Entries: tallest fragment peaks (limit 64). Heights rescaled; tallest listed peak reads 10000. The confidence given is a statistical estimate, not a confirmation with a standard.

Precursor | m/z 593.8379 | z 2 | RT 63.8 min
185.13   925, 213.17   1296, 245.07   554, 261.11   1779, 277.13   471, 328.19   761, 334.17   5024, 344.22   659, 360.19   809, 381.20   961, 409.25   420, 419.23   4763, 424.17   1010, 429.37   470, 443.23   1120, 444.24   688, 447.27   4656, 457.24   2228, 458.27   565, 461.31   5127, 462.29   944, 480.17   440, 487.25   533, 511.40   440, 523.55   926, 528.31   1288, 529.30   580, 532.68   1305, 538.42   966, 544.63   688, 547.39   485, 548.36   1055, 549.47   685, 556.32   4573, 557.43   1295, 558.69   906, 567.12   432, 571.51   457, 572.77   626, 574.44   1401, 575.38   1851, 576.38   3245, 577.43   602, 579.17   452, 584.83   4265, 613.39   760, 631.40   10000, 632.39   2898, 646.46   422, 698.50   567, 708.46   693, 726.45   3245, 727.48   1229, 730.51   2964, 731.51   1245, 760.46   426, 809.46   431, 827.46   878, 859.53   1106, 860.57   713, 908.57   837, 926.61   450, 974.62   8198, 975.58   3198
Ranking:
1) VLDEVGITVNK (99%)
Mods: none
Chemical formula: C52H91N13O18
Monoisotopic mass: 1185.6605 Da
Error: +0.6 ppm
Matched intensity: 64%
Cleavages seen: 8 of 10
From protein: Serine hydroxymethyltransferase (glyA, A0A7V9Z5K2)
Protein positions: 330-340
Order taken from the database: V1-L2, N10-K11
Annotated peaks:
185.13   925 "a(2)", 213.17   1296 "b(2)", 245.07   554 "unassigned", 261.11   1779 "y(2)", 277.13   471 "unassigned", 328.19   761 "b(3)", 334.17   5024 "unassigned", 344.22   659 "unassigned", 360.19   809 "y(3)", 381.20   961 "unassigned", 409.25   420 "unassigned", 419.23   4763 "unassigned", 424.17   1010 "unassigned", 429.37   470 "a(4)", 443.23   1120 "y(4)-H2O", 444.24   688 "unassigned", 447.27   4656 "unassigned", 457.24   2228 "b(4)", 458.27   565 "b(4) M+1", 461.31   5127 "y(4)", 462.29   944 "y(4) M+1", 480.17   440 "unassigned", 487.25   533 "unassigned", 511.40   440 "unassigned", 523.55   926 "unassigned", 528.31   1288 "a(5)", 529.30   580 "unassigned", 532.68   1305 "unassigned", 538.42   966 "unassigned", 544.63   688 "unassigned", 547.39   485 "unassigned", 548.36   1055 "unassigned", 549.47   685 "unassigned", 556.32   4573 "b(5)", 557.43   1295 "b(5) M+1", 558.69   906 "unassigned", 567.12   432 "unassigned", 571.51   457 "unassigned", 572.77   626 "unassigned", 574.44   1401 "y(5)", 575.38   1851 "unassigned", 576.38   3245 "unassigned", 577.43   602 "unassigned", 579.17   452 "unassigned", 584.83   4265 "parent-H2O(2+)", 613.39   760 "unassigned", 631.40   10000 "y(6)", 632.39   2898 "y(6) M+1", 646.46   422 "unassigned", 698.50   567 "a(7)", 708.46   693 "b(7)-H2O", 726.45   3245 "b(7)", 727.48   1229 "b(7) M+1", 730.51   2964 "y(7)", 731.51   1245 "y(7) M+1", 760.46   426 "unassigned", 809.46   431 "b(8)-H2O", 827.46   878 "b(8)", 859.53   1106 "y(8)", 860.57   713 "y(8) M+1", 908.57   837 "b(9)-H2O", 926.61   450 "b(9)", 974.62   8198 "y(9)", 975.58   3198 "y(9) M+1"

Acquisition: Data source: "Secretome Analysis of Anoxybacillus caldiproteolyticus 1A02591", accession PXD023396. The specimen is from Thermaerobacillus caldiproteolyticus. Culture supernatant after 12 h at 55°C in casein medium; proteins precipitated with TCA/acetone, denatured in guanidine-HCl, reduced, alkylated, trypsin digested, ZipTip C18 desalted; LC-MS/MS on LTQ Orbitrap Elite. Sample details: strain: 1A02591; material: culture supernatant (secretome); medium: casein medium (0.3% casein, 0.2% yeast extract, artificial seawater, pH 7.5); time: 12 h growth at 55°C; extract: TCA/acetone precipitated proteins, trypsin digest; genome: JAEILW000000000. Protease for the digest: trypsin. Acquired on LTQ Orbitrap Elite with CID. Fragment tolerance: 0.5 m/z.